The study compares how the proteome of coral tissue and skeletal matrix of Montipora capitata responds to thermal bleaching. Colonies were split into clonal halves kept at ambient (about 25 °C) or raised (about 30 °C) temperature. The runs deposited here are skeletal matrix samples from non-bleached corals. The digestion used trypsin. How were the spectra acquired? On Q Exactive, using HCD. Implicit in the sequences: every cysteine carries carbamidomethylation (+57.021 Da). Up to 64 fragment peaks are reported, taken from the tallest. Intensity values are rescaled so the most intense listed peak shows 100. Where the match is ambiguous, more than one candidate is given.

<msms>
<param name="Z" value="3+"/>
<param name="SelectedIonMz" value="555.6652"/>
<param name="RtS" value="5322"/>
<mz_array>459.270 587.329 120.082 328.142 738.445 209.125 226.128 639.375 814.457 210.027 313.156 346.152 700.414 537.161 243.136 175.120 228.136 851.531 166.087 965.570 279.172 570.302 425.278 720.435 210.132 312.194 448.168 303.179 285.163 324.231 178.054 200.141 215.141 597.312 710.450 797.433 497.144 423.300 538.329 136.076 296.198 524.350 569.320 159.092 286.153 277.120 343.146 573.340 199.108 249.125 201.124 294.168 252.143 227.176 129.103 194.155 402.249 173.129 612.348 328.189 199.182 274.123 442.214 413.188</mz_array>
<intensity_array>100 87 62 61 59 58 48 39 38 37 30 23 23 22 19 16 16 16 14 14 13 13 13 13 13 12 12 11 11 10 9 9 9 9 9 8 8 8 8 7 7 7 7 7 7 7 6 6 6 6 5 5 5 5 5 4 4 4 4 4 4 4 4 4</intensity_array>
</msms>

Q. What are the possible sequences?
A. TPLIVDVLNIQGVQR
Estimated confidence: 99%

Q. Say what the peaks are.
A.
y1: 175.12
b2: 199.11
internal-LI-CO: 199.18
internal-LN-CO: 200.14
internal-LI: 227.18
internal-LN: 228.14
y2-NH3: 286.15
y5 2+: 294.17
y2: 303.18
b3: 312.19
internal-PLI: 324.23
internal-IVD: 328.19
y3: 402.25
internal-PLIV: 423.30
b4: 425.28
y4: 459.27
b5: 524.35
internal-PLIVD: 538.33
y5-NH3: 570.30
y5: 587.33
y11-NH3 2+: 612.35
b6: 639.38
y6: 700.41
a7: 710.45
b7-H2O: 720.44
b7: 738.45
y7-NH3: 797.43
y7: 814.46
b8: 851.53
b9: 965.57

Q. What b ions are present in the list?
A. b2, b3, b4, b5, b6, b7, b8 and b9.

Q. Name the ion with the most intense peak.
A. At m/z 459.270: y4, corresponding to the last 4 residues (GVQR), charge 1+.

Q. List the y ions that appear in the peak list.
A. y1, y2, y3, y4, y5, y6 and y7.